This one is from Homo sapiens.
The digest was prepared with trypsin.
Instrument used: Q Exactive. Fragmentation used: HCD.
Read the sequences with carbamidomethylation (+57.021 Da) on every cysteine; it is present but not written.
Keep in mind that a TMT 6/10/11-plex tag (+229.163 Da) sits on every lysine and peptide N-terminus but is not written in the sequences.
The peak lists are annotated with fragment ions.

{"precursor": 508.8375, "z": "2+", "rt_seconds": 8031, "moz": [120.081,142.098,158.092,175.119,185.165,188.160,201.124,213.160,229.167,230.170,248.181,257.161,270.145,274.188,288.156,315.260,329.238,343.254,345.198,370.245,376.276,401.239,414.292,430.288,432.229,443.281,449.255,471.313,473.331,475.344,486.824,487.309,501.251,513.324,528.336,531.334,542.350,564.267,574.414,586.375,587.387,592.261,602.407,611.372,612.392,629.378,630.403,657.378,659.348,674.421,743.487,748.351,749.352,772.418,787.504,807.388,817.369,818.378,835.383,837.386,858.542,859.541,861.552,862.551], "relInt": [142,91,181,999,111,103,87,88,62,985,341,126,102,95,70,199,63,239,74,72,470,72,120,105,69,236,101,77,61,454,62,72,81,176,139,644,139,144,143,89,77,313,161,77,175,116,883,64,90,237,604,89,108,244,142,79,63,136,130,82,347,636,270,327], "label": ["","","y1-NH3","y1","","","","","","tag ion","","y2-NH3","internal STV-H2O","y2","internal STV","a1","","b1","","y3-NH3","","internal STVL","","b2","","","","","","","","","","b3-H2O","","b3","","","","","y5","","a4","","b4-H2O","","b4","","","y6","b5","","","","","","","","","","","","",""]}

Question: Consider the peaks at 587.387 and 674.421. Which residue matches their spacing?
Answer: Observed 87.034, residue mass 87.032, matched to serine (S).

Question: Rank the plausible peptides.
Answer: LSTVLVR, 0.99

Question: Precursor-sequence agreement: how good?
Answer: From the calculated m/z, 508.8369, an error of +1.2 ppm follows.

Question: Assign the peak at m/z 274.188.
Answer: Peak at m/z 274.188, assigned y2: the last 2 residues (VR), charge 1+.